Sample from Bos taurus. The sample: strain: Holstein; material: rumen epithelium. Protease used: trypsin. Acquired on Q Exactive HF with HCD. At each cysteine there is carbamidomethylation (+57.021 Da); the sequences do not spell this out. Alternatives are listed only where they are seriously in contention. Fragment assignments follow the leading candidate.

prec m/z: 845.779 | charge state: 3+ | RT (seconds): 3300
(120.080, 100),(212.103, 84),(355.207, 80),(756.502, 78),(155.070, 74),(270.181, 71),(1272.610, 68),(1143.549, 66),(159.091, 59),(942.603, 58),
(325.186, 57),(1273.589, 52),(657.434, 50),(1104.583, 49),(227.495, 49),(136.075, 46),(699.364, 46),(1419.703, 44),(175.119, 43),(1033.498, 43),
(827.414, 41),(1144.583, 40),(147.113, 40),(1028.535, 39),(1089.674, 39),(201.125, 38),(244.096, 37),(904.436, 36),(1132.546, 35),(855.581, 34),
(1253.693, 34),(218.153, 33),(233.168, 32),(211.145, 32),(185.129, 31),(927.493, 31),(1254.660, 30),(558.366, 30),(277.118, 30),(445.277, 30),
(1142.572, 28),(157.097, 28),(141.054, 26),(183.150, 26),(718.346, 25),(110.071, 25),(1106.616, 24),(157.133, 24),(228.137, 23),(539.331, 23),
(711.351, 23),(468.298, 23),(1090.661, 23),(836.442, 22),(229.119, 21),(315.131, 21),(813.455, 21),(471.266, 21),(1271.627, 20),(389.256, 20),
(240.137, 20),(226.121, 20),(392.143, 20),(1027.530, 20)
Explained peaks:
- F immonium, 120.080
- y1, 147.113
- W immonium, 159.091
- b2-18, 240.137
- int. NEA, 315.131
- y4, 445.277
- y5, 558.366
- y6, 657.434
- b6, 718.346
- y7, 756.502
- y8, 855.581
- b7, 904.436
- y9, 942.603
- y10, 1089.674
- b9, 1132.546
Possible sequences:
1) KEDITMWEVNEAFSVVVLANIK	0.99
Modified residues: none
Elemental formula: C115H183N27O35S
Theoretical neutral mass: 2534.3091 Da
Explained intensity: 27%
From protein: Acetyl-CoA acetyltransferase, mitochondrial (ACAT1, Q29RZ0)
Location: 339-360
Protein's organism: Bos taurus
Measured neutral mass: 2534.315 Da